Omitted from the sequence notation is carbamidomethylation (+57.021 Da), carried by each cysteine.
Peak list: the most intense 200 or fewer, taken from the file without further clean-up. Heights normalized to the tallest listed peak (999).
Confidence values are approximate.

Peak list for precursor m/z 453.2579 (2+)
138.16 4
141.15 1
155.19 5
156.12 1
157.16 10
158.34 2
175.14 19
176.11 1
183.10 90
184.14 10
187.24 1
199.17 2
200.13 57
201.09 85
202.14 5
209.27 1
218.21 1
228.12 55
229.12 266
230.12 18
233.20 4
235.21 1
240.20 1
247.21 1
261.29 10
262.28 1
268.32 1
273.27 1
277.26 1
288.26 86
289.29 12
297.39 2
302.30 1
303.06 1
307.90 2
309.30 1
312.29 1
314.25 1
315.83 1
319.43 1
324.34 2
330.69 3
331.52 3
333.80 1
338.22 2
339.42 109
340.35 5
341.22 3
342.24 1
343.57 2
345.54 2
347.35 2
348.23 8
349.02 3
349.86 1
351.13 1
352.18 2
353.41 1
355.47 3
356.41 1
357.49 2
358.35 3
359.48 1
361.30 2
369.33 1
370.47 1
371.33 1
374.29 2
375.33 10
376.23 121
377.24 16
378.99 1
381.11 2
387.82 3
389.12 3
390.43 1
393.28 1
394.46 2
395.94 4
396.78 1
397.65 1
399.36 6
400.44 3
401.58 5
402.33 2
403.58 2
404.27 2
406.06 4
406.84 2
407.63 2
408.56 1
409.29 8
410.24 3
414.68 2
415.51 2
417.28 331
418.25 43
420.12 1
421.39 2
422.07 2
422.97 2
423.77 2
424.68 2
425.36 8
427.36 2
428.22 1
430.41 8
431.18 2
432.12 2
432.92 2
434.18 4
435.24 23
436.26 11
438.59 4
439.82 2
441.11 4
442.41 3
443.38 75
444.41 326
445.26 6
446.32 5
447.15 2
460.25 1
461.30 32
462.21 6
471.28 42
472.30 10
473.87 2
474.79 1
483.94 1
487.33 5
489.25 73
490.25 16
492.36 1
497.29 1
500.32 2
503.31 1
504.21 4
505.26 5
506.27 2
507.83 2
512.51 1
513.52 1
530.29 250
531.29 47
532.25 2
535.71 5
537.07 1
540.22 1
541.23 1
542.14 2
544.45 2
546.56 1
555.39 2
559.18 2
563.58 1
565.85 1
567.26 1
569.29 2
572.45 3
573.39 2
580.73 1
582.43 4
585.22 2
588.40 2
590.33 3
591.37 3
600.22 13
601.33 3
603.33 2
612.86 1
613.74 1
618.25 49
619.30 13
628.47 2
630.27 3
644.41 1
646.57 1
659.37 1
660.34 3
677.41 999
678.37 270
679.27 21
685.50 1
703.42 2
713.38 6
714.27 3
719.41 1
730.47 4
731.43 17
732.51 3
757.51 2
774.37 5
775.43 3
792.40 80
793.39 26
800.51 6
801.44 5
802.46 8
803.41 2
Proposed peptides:
1. LDFLELR (confidence 99%)
Modified residues: none | Calculated mass: 904.5018 Da | Mass error: -0.6 ppm | Backbone bonds with an ion: 5 of 6 | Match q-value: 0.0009 | Measured neutral mass: 904.501 Da
Interpreted peaks: a2 (201.09) | b2 (229.12) | y2 (288.26) | y5^2 (339.42) | b3 (376.23) | b3 iso1 (377.24) | y3 (417.28) | y3 iso1 (418.25) | precursor-H2O^2 (444.41) | a4 (461.30) | b4-H2O (471.28) | b4-H2O iso1 (472.30) | b4 (489.25) | b4 iso1 (490.25) | y4 (530.29) | y4 iso1 (531.29) | b5 (618.25) | b5 iso1 (619.30) | y5 (677.41) | y5 iso1 (678.37) | y6 (792.40) | y6 iso1 (793.39)

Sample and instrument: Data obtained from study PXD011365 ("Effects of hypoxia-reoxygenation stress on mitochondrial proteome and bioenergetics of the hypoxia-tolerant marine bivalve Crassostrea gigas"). Source species: Magallana gigas. Experimental condition: material: gill mitochondria; extract: phosphoprotein-enriched mitochondrial proteins. Protein cleavage by trypsin. Fragmented using CID. Fragment m/z values are accurate only to about 0.5.